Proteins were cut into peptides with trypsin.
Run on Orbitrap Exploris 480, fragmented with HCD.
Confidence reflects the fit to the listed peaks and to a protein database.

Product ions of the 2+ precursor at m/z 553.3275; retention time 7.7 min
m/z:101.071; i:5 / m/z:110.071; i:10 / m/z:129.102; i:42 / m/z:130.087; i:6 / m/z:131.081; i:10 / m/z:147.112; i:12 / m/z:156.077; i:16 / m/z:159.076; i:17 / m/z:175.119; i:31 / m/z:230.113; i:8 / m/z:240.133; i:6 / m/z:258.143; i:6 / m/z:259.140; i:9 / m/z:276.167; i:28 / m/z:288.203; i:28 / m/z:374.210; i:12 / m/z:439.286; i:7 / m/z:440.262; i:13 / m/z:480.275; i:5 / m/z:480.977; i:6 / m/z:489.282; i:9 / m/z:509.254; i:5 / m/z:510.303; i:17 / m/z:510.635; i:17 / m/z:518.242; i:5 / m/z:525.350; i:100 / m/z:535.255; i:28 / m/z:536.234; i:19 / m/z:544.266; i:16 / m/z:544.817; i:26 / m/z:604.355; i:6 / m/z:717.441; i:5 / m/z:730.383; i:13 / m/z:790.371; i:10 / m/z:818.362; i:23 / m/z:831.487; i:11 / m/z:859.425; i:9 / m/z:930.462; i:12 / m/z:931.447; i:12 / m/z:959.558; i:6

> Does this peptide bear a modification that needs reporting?
No.

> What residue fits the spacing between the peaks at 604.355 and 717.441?
The step is 113.086; leucine or isoleucine (L/I) has residue mass 113.084 and matches it.

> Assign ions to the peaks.
147.112 is y1 +K, 604.355 is b5, 717.441 is b6 +I, 831.487 is b7 +N, 959.558 is b8 +Q, 480.275 is b8++, 130.087 is y1-NH3, 258.143 is y2-NH3, 129.102 is a2, 544.817 is p-NH3++, 101.071 is Imm-Q

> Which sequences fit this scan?
VGRYKINQK
P(correct): 0.99
Other contenders: nothing close

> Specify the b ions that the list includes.
b5, b6, b7 and b8.

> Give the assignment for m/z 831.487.
The ion at m/z 831.487 is b7, corresponding to the first 7 residues (VGRYKIN), charge 1+.